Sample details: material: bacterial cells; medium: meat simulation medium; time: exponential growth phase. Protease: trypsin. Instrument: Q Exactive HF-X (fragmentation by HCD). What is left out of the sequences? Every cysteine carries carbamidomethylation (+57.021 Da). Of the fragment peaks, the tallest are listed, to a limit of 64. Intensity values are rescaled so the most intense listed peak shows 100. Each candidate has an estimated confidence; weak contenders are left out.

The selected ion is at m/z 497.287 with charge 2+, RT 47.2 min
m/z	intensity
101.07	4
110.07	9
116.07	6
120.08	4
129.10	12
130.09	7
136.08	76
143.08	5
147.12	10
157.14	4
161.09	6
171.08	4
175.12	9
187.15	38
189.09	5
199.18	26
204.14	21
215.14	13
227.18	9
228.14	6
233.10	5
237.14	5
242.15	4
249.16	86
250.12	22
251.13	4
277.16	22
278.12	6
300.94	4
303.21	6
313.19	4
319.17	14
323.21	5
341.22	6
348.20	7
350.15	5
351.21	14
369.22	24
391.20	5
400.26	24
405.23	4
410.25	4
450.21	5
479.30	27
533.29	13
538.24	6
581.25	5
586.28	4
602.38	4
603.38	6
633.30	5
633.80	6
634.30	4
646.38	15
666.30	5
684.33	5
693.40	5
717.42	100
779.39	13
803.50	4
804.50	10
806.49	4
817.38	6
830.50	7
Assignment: YIALQVMR
ID confidence: 99%
Alternative assignments: none
Molecular formula: C45H76N12O11S; Calculated monoisotopic mass: 992.5477 Da; Explained intensity: 45%; From protein: RNA helicase transcriptional accessory protein (tex, A0A1D2LP95); Location: 249-256; Observed mass: 992.559 Da; Residues the ladder does not order: V6-M7
Assignments:
  717.42 y6
  249.16 a2
  136.08 immonium Y
  277.16 b2
  646.38 y5
  533.29 y4
  175.12 y1
  830.50 y7
  348.20 b3
  228.14 internal-QV
  341.22 internal-LQV
  405.23 y3
  101.07 immonium Q
  313.19 internal-ALQ
  242.15 internal-LQ